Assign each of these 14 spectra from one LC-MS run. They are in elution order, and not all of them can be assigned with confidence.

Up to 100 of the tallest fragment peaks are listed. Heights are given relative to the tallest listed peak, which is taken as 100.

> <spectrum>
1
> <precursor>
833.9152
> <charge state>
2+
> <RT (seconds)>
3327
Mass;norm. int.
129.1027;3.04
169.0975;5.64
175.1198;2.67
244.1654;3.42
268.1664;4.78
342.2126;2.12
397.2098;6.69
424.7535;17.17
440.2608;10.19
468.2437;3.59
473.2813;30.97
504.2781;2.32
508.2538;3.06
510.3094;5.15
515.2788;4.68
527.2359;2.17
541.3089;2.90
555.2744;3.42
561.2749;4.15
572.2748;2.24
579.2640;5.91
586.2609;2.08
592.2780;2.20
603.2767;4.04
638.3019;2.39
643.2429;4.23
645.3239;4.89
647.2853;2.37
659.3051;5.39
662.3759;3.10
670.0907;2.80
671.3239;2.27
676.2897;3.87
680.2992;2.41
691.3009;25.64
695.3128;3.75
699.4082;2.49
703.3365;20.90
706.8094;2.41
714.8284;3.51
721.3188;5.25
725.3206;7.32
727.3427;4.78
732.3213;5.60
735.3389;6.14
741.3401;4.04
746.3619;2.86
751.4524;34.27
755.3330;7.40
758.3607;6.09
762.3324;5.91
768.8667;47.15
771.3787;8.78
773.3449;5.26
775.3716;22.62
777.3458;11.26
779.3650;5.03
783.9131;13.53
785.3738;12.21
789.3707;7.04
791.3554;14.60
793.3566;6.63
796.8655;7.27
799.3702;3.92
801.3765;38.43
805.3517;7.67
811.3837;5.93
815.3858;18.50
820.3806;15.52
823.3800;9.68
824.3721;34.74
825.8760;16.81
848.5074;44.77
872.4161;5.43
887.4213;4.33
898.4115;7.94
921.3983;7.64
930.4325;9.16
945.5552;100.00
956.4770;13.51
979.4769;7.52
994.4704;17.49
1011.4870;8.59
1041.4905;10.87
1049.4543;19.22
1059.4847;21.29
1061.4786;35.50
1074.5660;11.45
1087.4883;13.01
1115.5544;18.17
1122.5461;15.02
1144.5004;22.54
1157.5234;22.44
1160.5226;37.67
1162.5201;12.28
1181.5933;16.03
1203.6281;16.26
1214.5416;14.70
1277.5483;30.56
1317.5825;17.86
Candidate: FIKDLQEAESNSER isolated at M+1 [tentative]
Peak assignments: y_11 (1277.5483) | y_10-H2O (1144.5004) | y_12^2 (703.3365) | y_9 (1049.4543) | y_10 (1162.5201) | b_9 (1074.5660) | y_8 (921.3983) | y_6 (721.3188) | b_13^2 (746.3619) | y_1 (175.1198) | b_11^2 (638.3019) | b_4 (504.2781) | y_5 (592.2780)

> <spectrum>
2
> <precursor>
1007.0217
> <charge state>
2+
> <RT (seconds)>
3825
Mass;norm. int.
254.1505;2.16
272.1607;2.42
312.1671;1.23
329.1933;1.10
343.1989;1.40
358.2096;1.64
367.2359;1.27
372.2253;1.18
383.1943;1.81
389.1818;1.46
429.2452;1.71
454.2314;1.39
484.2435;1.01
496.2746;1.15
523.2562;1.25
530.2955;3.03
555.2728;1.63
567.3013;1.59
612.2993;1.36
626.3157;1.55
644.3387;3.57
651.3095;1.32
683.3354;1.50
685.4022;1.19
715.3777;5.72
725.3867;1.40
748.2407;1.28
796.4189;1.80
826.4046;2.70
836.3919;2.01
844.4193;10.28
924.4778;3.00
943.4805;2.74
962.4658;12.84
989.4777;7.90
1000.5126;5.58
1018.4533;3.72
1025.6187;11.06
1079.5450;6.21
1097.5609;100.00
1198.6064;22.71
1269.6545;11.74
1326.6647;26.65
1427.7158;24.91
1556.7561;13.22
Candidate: LASLAETGATPGVEANTAGGPK isolated at M+1 [firm]
Intensity explained: 81%
Bonds covered: 15 of 21
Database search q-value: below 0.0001
Peak assignments: y_12 (1097.5609) | y_15 (1326.6647) | y_16 (1427.7158) | y_13 (1198.6064) | y_17 (1556.7561) | y_14 (1269.6545) | y_9 (844.4193) | y_12-H2O (1079.5450) | y_8 (715.3777) | y_11 (1000.5126) | y_7 (644.3387) | y_6 (530.2955) | y_10 (943.4805) | y_9-H2O (826.4046) | b_3 (272.1607) | b_3-H2O (254.1505) | internal PGVE (383.1943) | b_9-H2O (796.4189) | y_5 (429.2452) | y_4 (358.2096) | b_8-H2O (725.3867) | internal ASLA (343.1989) | internal PGVEA (454.2314) | b_4-H2O (367.2359)

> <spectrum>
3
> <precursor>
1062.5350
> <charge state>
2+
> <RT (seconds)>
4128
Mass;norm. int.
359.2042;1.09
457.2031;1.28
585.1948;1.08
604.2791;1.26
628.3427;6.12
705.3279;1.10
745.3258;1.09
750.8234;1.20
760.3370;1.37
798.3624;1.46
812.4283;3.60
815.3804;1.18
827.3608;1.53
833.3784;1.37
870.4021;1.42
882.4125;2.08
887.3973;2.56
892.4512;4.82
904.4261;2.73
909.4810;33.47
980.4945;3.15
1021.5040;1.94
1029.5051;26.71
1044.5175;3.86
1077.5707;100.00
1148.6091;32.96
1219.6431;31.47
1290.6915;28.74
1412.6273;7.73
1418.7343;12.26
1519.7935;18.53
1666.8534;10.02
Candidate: NVDGAFTQAAAPAPPSPATPSR isolated at M+1 [firm]
Intensity explained: 84%
Bonds covered: 11 of 21
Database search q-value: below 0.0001
Peak assignments: y_11 (1077.5707) | y_9 (909.4810) | y_12 (1148.6091) | y_13 (1219.6431) | y_14 (1290.6915) | y_16 (1519.7935) | y_15 (1418.7343) | y_17 (1666.8534) | y_6 (628.3427) | y_9-NH3 (892.4512) | y_8 (812.4283) | b_9 (904.4261) | b_9-NH3 (887.3973) | b_8 (833.3784) | b_5 (457.2031) | b_6 (604.2791) | b_8-H2O (815.3804) | b_7 (705.3279) | y_3 (359.2042)

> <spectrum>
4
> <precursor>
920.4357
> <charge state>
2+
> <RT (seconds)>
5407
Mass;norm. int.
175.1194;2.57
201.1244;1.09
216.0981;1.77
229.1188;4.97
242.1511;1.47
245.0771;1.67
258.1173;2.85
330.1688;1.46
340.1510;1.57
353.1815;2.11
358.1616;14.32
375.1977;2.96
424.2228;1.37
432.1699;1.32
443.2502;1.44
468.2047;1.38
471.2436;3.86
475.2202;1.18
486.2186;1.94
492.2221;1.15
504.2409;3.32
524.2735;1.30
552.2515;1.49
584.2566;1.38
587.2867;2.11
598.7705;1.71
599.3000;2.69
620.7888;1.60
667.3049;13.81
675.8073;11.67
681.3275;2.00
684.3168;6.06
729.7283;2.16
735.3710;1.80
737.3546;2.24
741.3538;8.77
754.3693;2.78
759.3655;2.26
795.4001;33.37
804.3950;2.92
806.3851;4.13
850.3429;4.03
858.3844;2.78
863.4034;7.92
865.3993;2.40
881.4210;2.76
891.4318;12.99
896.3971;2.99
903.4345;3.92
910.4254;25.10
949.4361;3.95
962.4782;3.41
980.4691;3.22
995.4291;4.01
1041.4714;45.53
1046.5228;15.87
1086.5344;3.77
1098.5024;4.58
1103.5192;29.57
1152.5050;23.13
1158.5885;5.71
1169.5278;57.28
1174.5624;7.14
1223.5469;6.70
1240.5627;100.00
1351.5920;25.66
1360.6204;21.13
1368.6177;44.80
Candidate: LDELQAQMDKYEAER isolated at M+1 [firm]
Intensity explained: 71%
Bonds covered: 13 of 14
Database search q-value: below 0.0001
Peak assignments: y_10 (1240.5627) | y_9 (1169.5278) | y_8 (1041.4714) | y_11 (1368.6177) | y_6 (795.4001) | y_11-NH3 (1351.5920) | y_7 (910.4254) | y_9-NH3 (1152.5050) | b_3 (358.1616) | y_5 (667.3049) | y_11-H2O^2 (675.8073) | y_12^2 (741.3538) | y_14^2 (863.4034) | y_10-NH3 (1223.5469) | b_2 (229.1188) | b_4 (471.2436) | y_4 (504.2409) | y_3 (375.1977) | b_5 (599.3000) | y_1 (175.1194) | internal DELQ (486.2186) | internal DE (245.0771) | y_10^2 (620.7888) | b_3-H2O (340.1510) | internal LQ (242.1511) | a_3 (330.1688) | a_4 (443.2502) | a_2 (201.1244)

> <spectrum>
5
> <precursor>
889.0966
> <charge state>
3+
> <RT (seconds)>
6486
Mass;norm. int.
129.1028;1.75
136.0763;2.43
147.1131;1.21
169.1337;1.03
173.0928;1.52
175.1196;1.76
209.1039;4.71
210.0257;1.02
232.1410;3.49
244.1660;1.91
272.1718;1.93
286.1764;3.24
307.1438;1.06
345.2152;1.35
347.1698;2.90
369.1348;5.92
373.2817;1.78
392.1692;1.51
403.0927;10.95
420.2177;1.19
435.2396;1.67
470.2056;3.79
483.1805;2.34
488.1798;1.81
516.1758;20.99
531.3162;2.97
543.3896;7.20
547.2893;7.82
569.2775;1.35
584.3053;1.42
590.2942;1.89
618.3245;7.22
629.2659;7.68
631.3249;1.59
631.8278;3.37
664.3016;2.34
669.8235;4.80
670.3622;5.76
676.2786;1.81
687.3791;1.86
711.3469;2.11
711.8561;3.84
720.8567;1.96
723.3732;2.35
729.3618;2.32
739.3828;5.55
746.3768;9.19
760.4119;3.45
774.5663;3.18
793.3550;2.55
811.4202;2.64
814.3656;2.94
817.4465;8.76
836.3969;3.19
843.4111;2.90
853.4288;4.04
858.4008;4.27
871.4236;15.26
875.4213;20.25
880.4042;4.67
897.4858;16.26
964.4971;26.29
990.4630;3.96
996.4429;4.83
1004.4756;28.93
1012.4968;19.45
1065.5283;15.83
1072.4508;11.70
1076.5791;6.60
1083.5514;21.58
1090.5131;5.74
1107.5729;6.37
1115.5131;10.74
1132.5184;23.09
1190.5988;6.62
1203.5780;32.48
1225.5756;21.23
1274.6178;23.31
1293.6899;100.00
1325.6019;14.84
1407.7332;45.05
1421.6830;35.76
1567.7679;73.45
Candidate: KVEELAFSTANAEAAQEEQASIDGR isolated at M+1 [good]
Intensity explained: 26%
Bonds covered: 15 of 24
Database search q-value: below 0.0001
Peak assignments: y_11 (1203.5780) | y_9 (1004.4756) | y_12 (1274.6178) | y_10 (1132.5184) | y_8 (875.4213) | y_10-NH3 (1115.5131) | y_7 (746.3768) | b_7 (817.4465) | y_5 (547.2893) | y_6 (618.3245) | b_11 (1190.5988) | b_10 (1076.5791) | y_8-NH3 (858.4008) | y_2 (232.1410) | b_12^2 isotope (631.8278) | y_3 (347.1698) | y_7-NH3 (729.3618) | y_1 (175.1196) | b_12^2 (631.3249)

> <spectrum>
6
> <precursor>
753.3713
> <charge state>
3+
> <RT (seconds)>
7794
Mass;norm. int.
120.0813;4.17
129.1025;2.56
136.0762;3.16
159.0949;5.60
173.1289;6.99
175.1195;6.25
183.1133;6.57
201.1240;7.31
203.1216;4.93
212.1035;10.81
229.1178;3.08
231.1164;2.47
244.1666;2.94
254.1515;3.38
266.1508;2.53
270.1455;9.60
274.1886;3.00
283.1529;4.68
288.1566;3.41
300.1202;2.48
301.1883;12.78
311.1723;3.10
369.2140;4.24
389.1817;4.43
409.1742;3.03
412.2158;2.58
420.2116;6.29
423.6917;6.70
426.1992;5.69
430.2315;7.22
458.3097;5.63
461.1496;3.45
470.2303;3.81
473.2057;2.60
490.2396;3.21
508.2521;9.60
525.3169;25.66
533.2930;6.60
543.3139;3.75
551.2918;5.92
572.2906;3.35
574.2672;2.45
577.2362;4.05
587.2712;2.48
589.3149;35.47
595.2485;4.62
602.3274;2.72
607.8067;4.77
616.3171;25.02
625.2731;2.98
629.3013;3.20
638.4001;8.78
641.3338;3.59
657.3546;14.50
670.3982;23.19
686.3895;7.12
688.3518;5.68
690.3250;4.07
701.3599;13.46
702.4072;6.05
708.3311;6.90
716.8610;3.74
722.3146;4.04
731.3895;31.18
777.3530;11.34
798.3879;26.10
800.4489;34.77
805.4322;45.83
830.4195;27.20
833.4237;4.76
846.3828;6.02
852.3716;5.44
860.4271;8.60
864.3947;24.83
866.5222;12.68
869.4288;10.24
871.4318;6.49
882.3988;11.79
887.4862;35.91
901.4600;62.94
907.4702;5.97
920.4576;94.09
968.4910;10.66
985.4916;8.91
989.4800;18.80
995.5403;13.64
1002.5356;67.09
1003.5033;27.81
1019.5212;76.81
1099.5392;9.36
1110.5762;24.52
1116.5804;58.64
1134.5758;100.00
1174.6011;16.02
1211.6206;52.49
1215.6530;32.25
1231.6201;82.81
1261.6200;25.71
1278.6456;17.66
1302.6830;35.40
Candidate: HDSPASLSSLSSSVAC[+57.0215]PDVIAR isolated at M+2 [good]
Intensity explained: 15%
Bonds covered: 10 of 21
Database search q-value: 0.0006
Peak assignments: y_8 (901.4600) | y_7 (830.4195) | y_12 (1261.6200) | b_9-H2O (864.3947) | y_6 (670.3982) | y_11 (1174.6011) | b_9 (882.3988) | b_8-H2O (777.3530) | b_7 (708.3311) | y_1 (175.1195) | y_4 (458.3097) | b_6 (595.2485) | b_8-H2O^2 (389.1817) | b_7-H2O (690.3250) | b_6-H2O (577.2362)

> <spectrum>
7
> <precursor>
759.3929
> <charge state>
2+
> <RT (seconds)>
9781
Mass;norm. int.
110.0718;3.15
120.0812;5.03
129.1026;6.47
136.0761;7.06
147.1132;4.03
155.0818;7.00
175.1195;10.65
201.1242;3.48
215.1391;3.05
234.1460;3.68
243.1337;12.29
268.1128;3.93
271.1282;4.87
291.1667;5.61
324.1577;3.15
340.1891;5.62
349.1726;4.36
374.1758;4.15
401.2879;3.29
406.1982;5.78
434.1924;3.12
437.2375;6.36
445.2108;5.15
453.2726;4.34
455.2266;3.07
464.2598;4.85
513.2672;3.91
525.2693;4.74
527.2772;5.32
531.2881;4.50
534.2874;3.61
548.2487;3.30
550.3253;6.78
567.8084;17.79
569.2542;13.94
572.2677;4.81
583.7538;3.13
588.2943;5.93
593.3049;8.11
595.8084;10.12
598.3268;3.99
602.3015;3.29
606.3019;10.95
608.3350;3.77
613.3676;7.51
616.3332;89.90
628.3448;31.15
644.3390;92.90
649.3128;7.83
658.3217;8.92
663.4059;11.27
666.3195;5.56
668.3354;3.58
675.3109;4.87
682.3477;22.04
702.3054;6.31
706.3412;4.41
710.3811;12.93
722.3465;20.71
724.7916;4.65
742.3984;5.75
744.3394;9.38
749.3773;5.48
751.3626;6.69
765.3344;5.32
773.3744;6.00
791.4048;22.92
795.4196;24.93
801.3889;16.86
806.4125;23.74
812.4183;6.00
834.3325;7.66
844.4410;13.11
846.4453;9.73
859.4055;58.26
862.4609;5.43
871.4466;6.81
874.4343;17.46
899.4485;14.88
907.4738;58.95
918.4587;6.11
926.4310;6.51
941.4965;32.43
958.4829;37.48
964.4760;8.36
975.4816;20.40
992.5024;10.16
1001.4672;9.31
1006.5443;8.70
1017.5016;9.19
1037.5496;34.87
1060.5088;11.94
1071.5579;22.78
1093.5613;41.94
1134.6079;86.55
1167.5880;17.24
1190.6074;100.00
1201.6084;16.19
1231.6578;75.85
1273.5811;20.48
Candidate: GPMPPEILLYDGSK isolated at M+1 [firm]
Intensity explained: 34%
Bonds covered: 11 of 13
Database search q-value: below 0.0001
Peak assignments: y_11^2 (616.3332) | y_10 (1134.6079) | y_11 (1231.6578) | b_10-H2O (1093.5613) | y_9 (1037.5496) | y_7 (795.4196) | y_6 (682.3477) | b_7 (722.3465) | y_10^2 (567.8084) | y_5 (569.2542) | internal PPEILL (663.4059) | imm. Y (136.0761) | b_2 (155.0818) | internal PPEIL (550.3253) | y_1-H2O (129.1026) | internal PPEI (437.2375) | y_4 (406.1982) | internal PEI (340.1891) | y_3 (291.1667) | internal PEIL (453.2726) | y_1 (147.1132) | b_3-H2O (268.1128) | y_2 (234.1460) | internal PPE (324.1577)

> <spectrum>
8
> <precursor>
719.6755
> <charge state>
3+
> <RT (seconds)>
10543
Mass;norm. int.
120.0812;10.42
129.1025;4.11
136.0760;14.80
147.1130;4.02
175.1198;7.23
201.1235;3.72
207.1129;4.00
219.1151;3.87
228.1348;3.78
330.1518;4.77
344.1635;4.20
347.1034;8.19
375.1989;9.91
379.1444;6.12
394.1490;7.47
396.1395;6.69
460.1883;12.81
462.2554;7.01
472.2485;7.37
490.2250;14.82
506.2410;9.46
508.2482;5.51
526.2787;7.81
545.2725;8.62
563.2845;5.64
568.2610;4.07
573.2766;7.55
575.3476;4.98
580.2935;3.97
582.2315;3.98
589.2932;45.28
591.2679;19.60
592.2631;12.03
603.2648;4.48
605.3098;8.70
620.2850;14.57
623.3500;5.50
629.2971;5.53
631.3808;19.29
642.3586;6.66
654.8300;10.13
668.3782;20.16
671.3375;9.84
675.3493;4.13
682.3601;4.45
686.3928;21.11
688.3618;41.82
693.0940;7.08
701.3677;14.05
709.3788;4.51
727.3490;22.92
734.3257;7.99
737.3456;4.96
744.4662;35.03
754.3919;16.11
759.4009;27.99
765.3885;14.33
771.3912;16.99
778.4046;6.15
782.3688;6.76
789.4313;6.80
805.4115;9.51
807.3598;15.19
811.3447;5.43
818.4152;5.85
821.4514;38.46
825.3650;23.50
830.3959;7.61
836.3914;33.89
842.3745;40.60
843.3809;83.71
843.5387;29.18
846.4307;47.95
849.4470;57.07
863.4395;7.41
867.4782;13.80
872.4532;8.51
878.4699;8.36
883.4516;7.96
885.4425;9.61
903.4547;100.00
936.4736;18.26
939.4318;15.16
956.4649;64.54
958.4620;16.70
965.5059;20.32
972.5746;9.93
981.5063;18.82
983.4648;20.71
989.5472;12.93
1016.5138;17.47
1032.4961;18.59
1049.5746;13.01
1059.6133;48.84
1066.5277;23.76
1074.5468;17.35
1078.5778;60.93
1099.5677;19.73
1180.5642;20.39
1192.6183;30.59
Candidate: AFC[+57.0215]QINLENYGSAVVDAER isolated at M+1 [firm]
Intensity explained: 27%
Bonds covered: 14 of 18
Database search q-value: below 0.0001
Peak assignments: y_9 (903.4547) | y_8 (846.4307) | y_5 (589.2932) | y_6 (688.3618) | y_7 (759.4009) | y_10 (1066.5277) | y_11 (1180.5642) | b_8-H2O (958.4620) | y_4 (490.2250) | imm. Y (136.0760) | b_5 (620.2850) | imm. F (120.0812) | y_3 (375.1989) | y_6-NH3 (671.3375) | y_9-H2O (885.4425) | b_6 (734.3257) | b_7-NH3 (830.3959) | y_1 (175.1198) | b_3 (379.1444) | b_5-NH3 (603.2648) | b_2 (219.1151)

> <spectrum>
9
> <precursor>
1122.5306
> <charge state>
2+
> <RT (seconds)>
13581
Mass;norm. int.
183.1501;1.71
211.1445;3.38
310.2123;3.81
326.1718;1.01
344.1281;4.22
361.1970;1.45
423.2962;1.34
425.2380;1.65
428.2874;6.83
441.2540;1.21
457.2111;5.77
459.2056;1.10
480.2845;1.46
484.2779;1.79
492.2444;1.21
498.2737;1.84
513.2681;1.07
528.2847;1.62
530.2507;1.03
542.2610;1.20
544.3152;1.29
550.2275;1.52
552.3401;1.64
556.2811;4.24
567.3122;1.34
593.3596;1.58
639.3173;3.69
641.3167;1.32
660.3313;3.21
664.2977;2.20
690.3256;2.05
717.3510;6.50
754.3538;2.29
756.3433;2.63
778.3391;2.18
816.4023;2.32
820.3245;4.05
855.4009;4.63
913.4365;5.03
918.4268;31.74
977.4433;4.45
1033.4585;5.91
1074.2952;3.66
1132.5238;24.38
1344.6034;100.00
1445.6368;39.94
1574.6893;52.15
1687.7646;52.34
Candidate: DMPLVLETPDVDNSGPAMWR isolated at M+1 [firm]
Intensity explained: 85%
Bonds covered: 13 of 19
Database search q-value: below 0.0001
Peak assignments: y_12 (1344.6034) | y_15 (1687.7646) | y_14 (1574.6893) | y_13 (1445.6368) | y_8 (918.4268) | y_10 (1132.5238) | y_6 (717.3510) | y_9 (1033.4585) | b_4 (457.2111) | b_5 (556.2811) | b_3 (344.1281) | internal PLV (310.2123) | internal PL (211.1445) | y_5 (660.3313) | y_12-NH3^2 (664.2977) | internal PL-CO (183.1501) | internal PLVLE (552.3401) | a_5 (528.2847) | y_2 (361.1970) | internal PLVL (423.2962) | y_3 (492.2444) | internal MPLV (441.2540)

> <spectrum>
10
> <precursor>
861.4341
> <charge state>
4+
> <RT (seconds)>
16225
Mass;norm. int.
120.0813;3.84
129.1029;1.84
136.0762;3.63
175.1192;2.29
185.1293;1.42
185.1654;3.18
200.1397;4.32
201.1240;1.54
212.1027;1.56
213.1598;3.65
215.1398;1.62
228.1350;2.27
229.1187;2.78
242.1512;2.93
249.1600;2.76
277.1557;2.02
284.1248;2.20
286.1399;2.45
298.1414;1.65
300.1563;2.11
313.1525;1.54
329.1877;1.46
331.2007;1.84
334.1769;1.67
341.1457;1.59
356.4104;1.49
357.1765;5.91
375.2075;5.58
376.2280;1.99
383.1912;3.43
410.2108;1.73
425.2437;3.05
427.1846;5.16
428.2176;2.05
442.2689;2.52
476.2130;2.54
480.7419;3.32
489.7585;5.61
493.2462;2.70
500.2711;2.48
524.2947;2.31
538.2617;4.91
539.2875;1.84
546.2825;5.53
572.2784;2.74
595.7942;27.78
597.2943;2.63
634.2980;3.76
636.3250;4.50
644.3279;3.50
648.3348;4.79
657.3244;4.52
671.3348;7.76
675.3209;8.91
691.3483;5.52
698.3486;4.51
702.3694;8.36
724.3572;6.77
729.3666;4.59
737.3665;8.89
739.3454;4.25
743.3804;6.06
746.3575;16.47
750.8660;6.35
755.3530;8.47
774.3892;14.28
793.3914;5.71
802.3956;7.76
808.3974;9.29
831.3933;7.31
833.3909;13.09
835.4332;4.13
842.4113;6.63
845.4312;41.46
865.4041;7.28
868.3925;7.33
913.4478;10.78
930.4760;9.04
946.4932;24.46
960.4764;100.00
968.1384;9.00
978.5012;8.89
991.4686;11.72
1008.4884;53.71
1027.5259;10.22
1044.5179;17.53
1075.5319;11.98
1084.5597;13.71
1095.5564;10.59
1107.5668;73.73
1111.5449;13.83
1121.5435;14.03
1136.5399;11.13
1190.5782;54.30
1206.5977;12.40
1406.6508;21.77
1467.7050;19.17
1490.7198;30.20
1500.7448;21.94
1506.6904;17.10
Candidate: GALDLAFQEADSHGLTLVIANDPDADRFAAAEK isolated at M+1 [tentative]
Peak assignments: y_9-H2O (960.4764) | y_11 (1190.5782) | y_11^2 (595.7942) | y_10-H2O (1075.5319) | y_28^3 (991.4686) | y_9 (978.5012) | y_15^2 (802.3956) | b_4 (357.1765) | y_15-H2O^2 (793.3914) | y_9^2 (489.7585) | y_10-H2O^2 (538.2617) | y_6 (636.3250) | imm. F (120.0813) | y_9-H2O^2 (480.7419) | b_3 (242.1512) | internal AFQE (476.2130) | internal PDA (284.1248) | internal ALD (300.1563) | y_1-H2O (129.1029) | y_3-H2O (329.1877)

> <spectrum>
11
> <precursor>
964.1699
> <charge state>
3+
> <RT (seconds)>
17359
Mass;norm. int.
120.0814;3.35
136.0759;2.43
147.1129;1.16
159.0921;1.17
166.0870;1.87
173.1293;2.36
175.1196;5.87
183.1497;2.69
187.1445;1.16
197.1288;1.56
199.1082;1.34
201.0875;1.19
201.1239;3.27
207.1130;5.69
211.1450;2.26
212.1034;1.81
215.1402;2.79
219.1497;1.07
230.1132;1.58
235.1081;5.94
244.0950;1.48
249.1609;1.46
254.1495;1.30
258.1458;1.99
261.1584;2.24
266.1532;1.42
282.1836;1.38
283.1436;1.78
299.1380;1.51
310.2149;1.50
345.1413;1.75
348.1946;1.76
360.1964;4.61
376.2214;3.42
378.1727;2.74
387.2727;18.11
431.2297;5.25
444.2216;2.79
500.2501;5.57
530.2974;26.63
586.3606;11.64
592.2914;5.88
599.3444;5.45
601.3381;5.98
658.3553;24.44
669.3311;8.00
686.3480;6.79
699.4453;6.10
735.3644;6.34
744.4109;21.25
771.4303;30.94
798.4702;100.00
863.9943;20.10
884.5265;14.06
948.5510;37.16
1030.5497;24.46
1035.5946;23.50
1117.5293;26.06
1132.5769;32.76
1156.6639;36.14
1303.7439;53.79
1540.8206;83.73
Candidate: VSRDEVSNTEWSLELLESDLPLTQK isolated at M+2 [good]
Intensity explained: 16%
Bonds covered: 8 of 24
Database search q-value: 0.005
Peak assignments: b_10 (1117.5293) | y_9 (1030.5497) | a_6 (658.3553) | y_5 (586.3606) | b_6-NH3 (669.3311) | b_6 (686.3480) | y_6 (699.4453) | y_3 (376.2214) | b_8^2 (444.2216) | y_2-NH3 (258.1458) | imm. W (159.0921) | y_1 (147.1129)

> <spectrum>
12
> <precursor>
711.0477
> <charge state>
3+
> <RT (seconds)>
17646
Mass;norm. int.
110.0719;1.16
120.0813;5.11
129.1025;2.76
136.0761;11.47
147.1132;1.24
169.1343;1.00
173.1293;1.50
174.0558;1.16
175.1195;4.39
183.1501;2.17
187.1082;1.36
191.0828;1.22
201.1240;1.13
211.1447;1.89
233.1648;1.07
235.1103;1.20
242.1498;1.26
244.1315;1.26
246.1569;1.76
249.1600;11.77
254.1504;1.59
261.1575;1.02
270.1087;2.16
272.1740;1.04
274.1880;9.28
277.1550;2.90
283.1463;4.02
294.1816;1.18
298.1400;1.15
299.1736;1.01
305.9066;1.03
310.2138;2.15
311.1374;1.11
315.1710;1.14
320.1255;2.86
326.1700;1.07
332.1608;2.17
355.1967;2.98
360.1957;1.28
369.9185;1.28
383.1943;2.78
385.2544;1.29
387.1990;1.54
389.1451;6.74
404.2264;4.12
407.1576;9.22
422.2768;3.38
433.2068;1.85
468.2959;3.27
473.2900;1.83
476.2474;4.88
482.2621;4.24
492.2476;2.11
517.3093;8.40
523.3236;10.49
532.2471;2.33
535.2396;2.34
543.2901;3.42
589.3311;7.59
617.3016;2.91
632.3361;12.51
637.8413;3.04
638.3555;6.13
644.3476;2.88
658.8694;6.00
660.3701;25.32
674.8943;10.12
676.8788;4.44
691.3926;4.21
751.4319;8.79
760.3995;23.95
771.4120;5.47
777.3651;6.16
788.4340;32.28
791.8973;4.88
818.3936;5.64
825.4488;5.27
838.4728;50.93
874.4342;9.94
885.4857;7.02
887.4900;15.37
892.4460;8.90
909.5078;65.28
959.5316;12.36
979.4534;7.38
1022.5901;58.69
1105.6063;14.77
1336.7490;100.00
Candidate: GDPLVLDKWFAVQALSDVR isolated at M+2 [good]
Intensity explained: 27%
Bonds covered: 12 of 18
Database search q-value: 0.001
Peak assignments: b_8 (838.4728) | y_7 (788.4340) | y_6 (660.3701) | y_8 (887.4900) | y_10 (1105.6063) | y_2 (274.1880) | y_5 (589.3311) | imm. F (120.0813) | y_4 (476.2474) | y_1 (175.1195) | b_5 (482.2621) | internal LDKW (543.2901) | a_4 (355.1967) | b_4 (383.1943) | b_3 (270.1087) | internal PLV (310.2138) | internal DPL (326.1700) | internal AVQ (299.1736)

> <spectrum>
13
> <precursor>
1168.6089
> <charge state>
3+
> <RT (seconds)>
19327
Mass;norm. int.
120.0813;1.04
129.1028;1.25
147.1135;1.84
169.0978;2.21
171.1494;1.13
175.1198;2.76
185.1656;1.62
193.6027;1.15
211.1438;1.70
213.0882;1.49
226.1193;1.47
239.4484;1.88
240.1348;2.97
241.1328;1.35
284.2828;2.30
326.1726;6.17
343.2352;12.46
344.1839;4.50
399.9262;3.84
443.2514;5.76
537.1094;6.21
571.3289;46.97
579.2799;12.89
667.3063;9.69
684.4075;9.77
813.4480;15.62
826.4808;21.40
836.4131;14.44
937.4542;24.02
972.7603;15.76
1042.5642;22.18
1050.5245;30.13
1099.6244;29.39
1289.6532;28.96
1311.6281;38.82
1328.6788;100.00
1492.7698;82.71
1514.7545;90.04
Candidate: ETLVIGGRPPGNVSDPAALAAWADTVEELPMPVK isolated at M+3 [good]; alternatively ETLVIGGRPPGN[+0.9840]VSDPAALAAWADTVEELPMPVK isolated at M+2 [speculative]
Either deamidation, or the instrument picked a heavier isotope.
Intensity explained: 66%
Bonds covered: 12 of 33
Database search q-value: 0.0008
Peak assignments under the best match: y_12 (1328.6788) | y_13 (1514.7545) | b_15 (1492.7698) | y_5 (571.3289) | y_25^2 (1289.6532) | b_8 (826.4808) | y_7 (813.4480) | y_3 (343.2352) | y_6 (684.4075) | b_3-H2O (326.1726) | b_4 (443.2514) | b_3 (344.1839) | internal PAA (240.1348) | internal PA (169.0978) | y_1 (147.1135) | internal LP (211.1438) | b_2-H2O (213.0882) | y_1-H2O (129.1028)

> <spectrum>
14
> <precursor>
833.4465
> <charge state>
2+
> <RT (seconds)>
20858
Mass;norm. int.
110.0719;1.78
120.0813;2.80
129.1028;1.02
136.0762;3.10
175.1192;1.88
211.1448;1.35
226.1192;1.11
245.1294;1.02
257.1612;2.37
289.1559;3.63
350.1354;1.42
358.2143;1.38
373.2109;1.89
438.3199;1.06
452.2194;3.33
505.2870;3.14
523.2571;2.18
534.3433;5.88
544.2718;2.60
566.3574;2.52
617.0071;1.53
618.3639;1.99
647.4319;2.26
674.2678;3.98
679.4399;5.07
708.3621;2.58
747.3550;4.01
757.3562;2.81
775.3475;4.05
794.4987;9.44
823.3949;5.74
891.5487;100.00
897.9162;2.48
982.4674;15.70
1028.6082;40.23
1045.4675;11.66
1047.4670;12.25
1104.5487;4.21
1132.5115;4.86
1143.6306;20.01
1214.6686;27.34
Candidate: [+27.9949]-LFYADHPFIFLVR [good]
Intensity explained: 73%
Bonds covered: 9 of 12
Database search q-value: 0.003
Peak assignments: y_7 (891.5487) | y_8 (1028.6082) | y_10 (1214.6686) | y_9 (1143.6306) | y_6 (794.4987) | y_4 (534.3433) | b_6 (775.3475) | b_2 (289.1559) | b_3 (452.2194) | internal PFIF (505.2870) | imm. Y (136.0762) | imm. F (120.0813) | y_2-NH3 (257.1612) | y_5 (647.4319) | b_4 (523.2571) | internal PFIFL (618.3639) | y_1 (175.1192) | imm. H (110.0719) | internal YAD (350.1354) | internal PFI (358.2143) | internal PF (245.1294)

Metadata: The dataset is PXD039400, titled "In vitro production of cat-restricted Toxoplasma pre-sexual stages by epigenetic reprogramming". Species in the dataset: Homo sapiens and Toxoplasma gondii RH. Experimental condition: strain: RH AP2XII-1 mAID / AP2XI-2 mAID; material: infected human foreskin fibroblast cells; genotype: AP2XII-1 and AP2XI-2 conditional double knockdown (auxin-inducible degron); treatment: indole-3-acetic acid (AP2 depletion); time: 48 h; medium: DMEM with 10% fetal bovine serum. Protein digestion was performed with trypsin. The spectra were recorded on Q Exactive HF.